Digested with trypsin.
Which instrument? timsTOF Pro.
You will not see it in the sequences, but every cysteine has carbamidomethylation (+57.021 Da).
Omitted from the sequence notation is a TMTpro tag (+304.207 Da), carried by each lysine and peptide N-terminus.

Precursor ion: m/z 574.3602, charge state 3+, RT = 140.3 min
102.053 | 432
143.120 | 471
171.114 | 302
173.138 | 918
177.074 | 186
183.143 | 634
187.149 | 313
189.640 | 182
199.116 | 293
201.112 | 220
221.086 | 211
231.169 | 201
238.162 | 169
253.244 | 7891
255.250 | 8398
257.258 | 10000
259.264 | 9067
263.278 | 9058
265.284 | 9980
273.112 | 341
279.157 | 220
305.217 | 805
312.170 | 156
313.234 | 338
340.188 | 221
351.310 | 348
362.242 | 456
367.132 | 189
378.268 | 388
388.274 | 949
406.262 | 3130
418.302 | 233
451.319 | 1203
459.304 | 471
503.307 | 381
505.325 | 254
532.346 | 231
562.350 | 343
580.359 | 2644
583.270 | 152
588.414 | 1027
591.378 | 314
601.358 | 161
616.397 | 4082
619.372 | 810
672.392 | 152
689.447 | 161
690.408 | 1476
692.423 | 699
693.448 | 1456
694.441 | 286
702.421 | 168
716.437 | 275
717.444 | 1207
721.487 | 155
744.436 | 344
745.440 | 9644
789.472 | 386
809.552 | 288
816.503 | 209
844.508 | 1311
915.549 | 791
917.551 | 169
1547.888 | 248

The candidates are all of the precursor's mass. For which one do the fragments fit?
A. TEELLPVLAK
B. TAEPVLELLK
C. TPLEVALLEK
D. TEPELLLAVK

Choose C, TPLEVALLEK. b and y ions matched in the spectrum: 2 for A, 3 for B, 9 for C and 2 for D.

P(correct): 99%
Peak identities:
* 451.319 = y1
* 580.359 = y2
* 693.448 = y3
* 406.262 = b1
* 503.307 = b2
* 616.397 = b3
* 745.440 = b4
* 844.508 = b5
* 915.549 = b6
* 562.350 = y2-H2O
* 378.268 = a1
* 717.444 = a4
* 340.188 = int PLE